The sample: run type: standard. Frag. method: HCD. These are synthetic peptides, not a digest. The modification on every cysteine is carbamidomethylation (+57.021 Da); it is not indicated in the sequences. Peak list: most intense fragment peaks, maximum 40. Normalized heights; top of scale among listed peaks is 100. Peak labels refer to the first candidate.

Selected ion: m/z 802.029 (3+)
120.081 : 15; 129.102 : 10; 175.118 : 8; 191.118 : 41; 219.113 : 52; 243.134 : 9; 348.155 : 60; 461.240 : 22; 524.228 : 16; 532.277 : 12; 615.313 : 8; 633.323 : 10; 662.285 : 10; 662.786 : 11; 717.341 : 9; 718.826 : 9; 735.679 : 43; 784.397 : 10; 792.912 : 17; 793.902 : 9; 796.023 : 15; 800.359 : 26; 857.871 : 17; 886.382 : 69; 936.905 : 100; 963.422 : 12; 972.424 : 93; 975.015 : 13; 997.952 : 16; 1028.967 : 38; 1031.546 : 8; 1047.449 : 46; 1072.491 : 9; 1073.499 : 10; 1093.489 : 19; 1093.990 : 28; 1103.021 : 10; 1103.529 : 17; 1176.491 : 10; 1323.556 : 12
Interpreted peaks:
120.08 Imm-F
175.12 y1
191.12 a2
219.11 b2
243.13 internal EL
348.16 b3
461.24 b4
524.23 y9++
532.28 b5
615.31 b6-H2O
633.32 b6
662.29 y11++
662.79 y11++ isotope
718.83 y12++
796.02 prec-H2O+++
800.36 y13++
857.87 y14++
886.38 y15++
936.91 y16++
963.42 y17-H2O++
972.42 y17++
1028.97 y18++
1047.45 y9
1093.49 y19++
1093.99 y19++ isotope
1176.49 y10
1323.56 y11
Best candidate: AFELATGDYLFEPHSGEDYSR [confident]
Modified residues: none | Bond coverage: 12 of 20 | Neutral mass: 2403.065 Da